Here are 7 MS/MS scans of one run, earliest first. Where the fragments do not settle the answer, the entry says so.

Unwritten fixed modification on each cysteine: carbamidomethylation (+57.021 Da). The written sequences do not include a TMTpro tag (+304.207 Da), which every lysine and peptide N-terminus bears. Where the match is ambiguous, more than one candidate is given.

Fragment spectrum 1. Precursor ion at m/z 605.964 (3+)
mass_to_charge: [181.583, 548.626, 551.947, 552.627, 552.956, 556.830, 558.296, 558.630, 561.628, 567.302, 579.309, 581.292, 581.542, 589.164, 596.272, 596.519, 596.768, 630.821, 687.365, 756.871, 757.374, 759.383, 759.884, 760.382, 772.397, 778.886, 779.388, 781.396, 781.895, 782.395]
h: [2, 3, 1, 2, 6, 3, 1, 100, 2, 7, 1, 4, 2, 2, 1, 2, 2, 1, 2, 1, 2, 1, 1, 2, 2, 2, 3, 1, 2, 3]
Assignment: NRTNQNNNITS(+79.97)R
Estimated confidence: likely, 65%
Other candidates: NRTNQNNNIT(+79.97)SR (unlikely, 25%)
Protein match: Sortilin (PF3D7_1451800, Q8IKV8)
Position in protein: 869-880
Matched peaks (best match):
b8^2: 630.821
b9^2: 687.365
b11-H3PO4^2: 772.397

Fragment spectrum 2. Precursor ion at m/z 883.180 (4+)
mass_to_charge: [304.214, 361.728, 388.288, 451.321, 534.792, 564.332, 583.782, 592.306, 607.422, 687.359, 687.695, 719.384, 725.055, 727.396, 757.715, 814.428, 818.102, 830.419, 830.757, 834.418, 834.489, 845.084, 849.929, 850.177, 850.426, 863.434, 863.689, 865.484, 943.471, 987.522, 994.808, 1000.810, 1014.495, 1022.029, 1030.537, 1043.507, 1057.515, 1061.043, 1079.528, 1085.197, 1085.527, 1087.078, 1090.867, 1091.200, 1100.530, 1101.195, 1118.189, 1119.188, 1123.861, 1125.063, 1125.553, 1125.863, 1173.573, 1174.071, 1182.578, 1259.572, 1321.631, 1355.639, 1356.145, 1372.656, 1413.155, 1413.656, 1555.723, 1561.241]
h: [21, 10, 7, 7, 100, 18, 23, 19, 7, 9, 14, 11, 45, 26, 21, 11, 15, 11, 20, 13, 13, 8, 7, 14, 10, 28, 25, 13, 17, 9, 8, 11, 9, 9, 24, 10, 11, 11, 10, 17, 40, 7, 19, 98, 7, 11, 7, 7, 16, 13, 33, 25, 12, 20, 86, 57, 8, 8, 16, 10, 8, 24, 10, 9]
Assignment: STAYSENSDISNNKEDYNS(+79.97)DRK
Estimated confidence: confident, 99%
Protein match: Dynamin N-terminal domain-containing protein (PF3D7_0821000, Q8IB44)
Position in protein: 29-50
Matched peaks:
y2^2: 304.214
y3^2: 361.728
y1: 451.321
y6-H3PO4^2: 534.792
b3: 564.332
y6^2: 583.782
y7-H3PO4^2: 592.306
y2: 607.422
b4: 727.396
y13^3: 757.715
b5: 814.428
b6: 943.471
y12-H3PO4^2: 1030.537
b7: 1057.515
y12^2: 1079.528
y13-H3PO4^2: 1087.078
b15^2: 1125.063
b16-H2O^2: 1173.573
b16-NH3^2: 1174.071
b16^2: 1182.578
b9: 1259.572
b10-NH3: 1355.639
b10: 1372.656
b20-H3PO4^2: 1413.155
b20-H3PO4^2 iso1: 1413.656
b12-H2O: 1555.723

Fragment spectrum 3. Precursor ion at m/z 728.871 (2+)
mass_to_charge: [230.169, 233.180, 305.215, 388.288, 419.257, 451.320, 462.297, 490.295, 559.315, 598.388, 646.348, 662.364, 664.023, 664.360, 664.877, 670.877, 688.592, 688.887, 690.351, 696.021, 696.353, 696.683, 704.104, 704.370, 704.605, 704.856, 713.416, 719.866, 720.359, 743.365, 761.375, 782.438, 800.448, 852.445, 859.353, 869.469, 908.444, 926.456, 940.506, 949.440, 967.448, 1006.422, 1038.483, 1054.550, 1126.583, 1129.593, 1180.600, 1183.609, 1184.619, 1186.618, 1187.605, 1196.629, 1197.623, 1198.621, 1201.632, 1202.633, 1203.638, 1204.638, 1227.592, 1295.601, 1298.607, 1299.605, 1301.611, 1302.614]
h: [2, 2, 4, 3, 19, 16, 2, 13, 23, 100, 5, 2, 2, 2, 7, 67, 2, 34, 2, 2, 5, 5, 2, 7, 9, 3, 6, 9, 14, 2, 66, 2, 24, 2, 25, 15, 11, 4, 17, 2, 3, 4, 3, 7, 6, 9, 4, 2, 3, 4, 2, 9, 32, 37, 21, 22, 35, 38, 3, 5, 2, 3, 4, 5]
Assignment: NAS(+79.97)SDFK
Estimated confidence: confident, 98%
Protein match: Serine/arginine-rich splicing factor 4 (PF3D7_1022400, Q8IJI0)
Position in protein: 366-372
Matched peaks:
cleaved tag: 305.215
b1: 419.257
y1: 451.320
a2: 462.297
b2: 490.295
b3-H3PO4: 559.315
y2: 598.388
b4-H3PO4: 646.348
y3: 713.416
precursor-H2O^2: 719.866
precursor-NH3^2: 720.359
b5-H3PO4: 761.375
y4-H2O: 782.438
y4: 800.448
b5: 859.353
y5-H3PO4: 869.469
b6-H3PO4: 908.444
y6-H3PO4: 940.506
y5-H2O: 949.440
y5: 967.448
b6: 1006.422
y6: 1038.483

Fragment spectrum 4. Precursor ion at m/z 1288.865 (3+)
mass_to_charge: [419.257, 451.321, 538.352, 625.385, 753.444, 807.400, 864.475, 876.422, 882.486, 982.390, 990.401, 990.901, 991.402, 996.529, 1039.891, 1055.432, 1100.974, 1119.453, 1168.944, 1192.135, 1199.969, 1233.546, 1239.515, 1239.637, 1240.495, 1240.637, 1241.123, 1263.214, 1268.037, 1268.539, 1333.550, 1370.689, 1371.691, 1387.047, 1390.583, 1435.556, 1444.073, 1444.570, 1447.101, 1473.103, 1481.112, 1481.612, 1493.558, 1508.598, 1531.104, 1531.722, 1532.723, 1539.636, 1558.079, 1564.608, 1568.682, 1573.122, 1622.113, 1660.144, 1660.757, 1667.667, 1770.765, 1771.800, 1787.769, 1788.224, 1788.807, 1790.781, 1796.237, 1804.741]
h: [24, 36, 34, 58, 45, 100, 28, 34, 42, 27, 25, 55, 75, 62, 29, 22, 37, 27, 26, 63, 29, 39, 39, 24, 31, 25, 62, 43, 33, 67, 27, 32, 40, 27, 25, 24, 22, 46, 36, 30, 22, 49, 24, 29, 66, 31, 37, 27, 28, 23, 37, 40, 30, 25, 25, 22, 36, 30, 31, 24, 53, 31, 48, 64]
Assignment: NLCDS(+79.97)NNEGNYHCDQECNPYNEQSSK
Estimated confidence: probable, 90%
Protein match: Kelch domain-containing protein (PF3D7_1210600, Q8I5U3)
Position in protein: 243-268
Matched peaks:
b1: 419.257
y1: 451.321
y2: 538.352
y3: 625.385
y4: 753.444
b4: 807.400
y5-H2O: 864.475
b5-H3PO4: 876.422
y5: 882.486
b14-H3PO4^2: 990.401
b14-H3PO4^2 iso1: 990.901
b14-H3PO4^2 iso2: 991.402
y6: 996.529
b8-H3PO4: 1233.546
y9: 1370.689
y9 iso1: 1371.691

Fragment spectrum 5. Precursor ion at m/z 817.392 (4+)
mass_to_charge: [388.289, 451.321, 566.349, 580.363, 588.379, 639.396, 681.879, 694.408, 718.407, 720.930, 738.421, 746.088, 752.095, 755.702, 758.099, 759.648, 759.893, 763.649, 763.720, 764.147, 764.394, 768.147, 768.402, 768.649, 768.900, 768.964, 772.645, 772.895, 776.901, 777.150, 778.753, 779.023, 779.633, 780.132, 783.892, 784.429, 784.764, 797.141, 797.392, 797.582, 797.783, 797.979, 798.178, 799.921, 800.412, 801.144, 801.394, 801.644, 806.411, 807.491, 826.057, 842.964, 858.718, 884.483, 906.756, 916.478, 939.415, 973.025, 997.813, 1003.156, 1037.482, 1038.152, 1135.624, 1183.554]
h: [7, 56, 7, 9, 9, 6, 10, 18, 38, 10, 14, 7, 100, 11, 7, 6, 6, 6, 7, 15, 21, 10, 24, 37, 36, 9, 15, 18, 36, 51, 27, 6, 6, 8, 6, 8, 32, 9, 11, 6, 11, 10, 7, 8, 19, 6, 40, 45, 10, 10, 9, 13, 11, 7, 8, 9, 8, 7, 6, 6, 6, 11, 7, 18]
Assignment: TNSY(+79.97)NEDNLM(+15.99)DEYEQHKK
Estimated confidence: likely, 65%
Other candidates: TNS(+79.97)YNEDNLM(+15.99)DEYEQHKK (unlikely, 20%); other (unlikely, 15%)
Protein match: Bromodomain protein 2, putative (PF3D7_1212900, Q8I5S4)
Position in protein: 472-489
Matched peaks (best match):
y1: 451.321
y5^2: 639.396
y6^2: 720.930
precursor-CH4SO^4: 801.394
precursor-CH4SO^4 iso1: 801.644
y14^3: 806.411
y8^2: 842.964
y9-CH4SO^2: 884.483
y9^2: 916.478
b17^3: 939.415
y10^2: 973.025

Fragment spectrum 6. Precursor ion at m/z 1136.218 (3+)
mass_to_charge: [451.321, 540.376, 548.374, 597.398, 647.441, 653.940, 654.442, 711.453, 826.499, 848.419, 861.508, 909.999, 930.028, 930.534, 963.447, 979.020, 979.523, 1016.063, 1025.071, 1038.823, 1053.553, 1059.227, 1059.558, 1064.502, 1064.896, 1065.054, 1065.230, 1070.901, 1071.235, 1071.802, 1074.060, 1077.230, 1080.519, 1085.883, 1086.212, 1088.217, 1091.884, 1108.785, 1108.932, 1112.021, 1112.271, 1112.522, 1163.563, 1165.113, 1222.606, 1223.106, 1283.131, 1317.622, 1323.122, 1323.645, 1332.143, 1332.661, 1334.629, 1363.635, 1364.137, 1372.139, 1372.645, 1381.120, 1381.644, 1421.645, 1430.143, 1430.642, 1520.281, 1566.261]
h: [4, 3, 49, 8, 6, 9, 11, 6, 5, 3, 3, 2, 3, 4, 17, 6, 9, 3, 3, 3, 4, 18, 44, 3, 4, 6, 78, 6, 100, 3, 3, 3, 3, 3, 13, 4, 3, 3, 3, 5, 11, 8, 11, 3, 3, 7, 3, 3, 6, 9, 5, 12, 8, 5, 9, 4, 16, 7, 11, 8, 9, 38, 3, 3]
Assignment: NSNNNDTVGNSS(+79.97)S(+79.97)TEDINKVPK
Estimated confidence: likely, 65%
Other candidates: NSNNNDTVGNS(+79.97)SS(+79.97)TEDINKVPK (unlikely, 20%); NSNNNDTVGNSS(+79.97)ST(+79.97)EDINKVPK (unlikely, 5%)
Protein match: GYF domain-containing protein (PF3D7_0604500, C6KSP3)
Position in protein: 1748-1769
Matched peaks (best match):
y1: 451.321
y4^2: 540.376
y2: 548.374
y5^2: 597.398
y3: 647.441
y6^2: 653.940
y6^2 iso1: 654.442
y7^2: 711.453
y9^2: 826.499
b5: 848.419
y10^2: 909.999
b6: 963.447
b7: 1064.502
b8: 1163.563
y16^2: 1222.606
y16^2 iso1: 1223.106
b10: 1334.629
b20^2: 1430.143

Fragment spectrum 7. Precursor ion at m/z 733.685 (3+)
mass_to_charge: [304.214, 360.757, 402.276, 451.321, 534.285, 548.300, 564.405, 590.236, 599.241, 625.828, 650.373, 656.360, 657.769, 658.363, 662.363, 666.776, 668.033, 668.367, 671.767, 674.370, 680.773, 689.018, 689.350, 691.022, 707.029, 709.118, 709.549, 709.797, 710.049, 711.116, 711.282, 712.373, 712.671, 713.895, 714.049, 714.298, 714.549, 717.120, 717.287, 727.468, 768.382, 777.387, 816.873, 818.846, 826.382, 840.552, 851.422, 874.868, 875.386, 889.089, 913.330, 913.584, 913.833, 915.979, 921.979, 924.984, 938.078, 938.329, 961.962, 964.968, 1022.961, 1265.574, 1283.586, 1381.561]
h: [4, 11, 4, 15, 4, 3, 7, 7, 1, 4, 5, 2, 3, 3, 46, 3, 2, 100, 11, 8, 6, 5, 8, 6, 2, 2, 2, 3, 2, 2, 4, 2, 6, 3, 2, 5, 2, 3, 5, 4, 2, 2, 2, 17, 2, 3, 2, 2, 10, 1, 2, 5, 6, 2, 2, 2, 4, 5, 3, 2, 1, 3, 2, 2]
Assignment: NESS(+79.97)FGYET(+79.97)LRK
Estimated confidence: possible, 55%
Other candidates: NES(+79.97)SFGYET(+79.97)LRK (unlikely, 30%); other (unlikely, 15%)
Protein match: ATPase AAA-type core domain-containing protein (PF3D7_0503200, Q8I469)
Position in protein: 656-667
Matched peaks (best match):
y2^2: 304.214
y3^2: 360.757
y4-H3PO4^2: 402.276
y1: 451.321
b2: 548.300
y7^2: 625.828
y8-H3PO4^2: 650.373
y10-H3PO4^2: 777.387
y10^2: 826.382
b5-H3PO4: 851.422
b11^2: 874.868
b9-H3PO4: 1381.561

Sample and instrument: The biological source of the sample is Plasmodium falciparum 3D7. The study examines how stimulation loop phosphorylation (T695) and cGMP binding regulate the Plasmodium falciparum cGMP-dependent protein kinase PKG during egress. Schizonts from a PKG-GFP control line and rapamycin-treated T695A and T695E mutant lines were synchronised with compound 2, released for 15 minutes, and profiled by TMTpro 18-plex phosphoproteomics. All conditions are mixed in each run. Sample details: strain: 3D7; material: schizonts; treatment: compound 2 for 2 h then washout for 15 min; extract: phosphopeptides (SMOAC TiO2 and Fe-NTA), high pH reversed-phase fraction; tmt mix: PKG-GFP control, pkg T695A and pkg T695E lines (rapamycin treated), 3 biological x 2 technical replicates; fraction: 4. Proteins were cut into peptides with trypsin. Instrument: Orbitrap Eclipse, CID.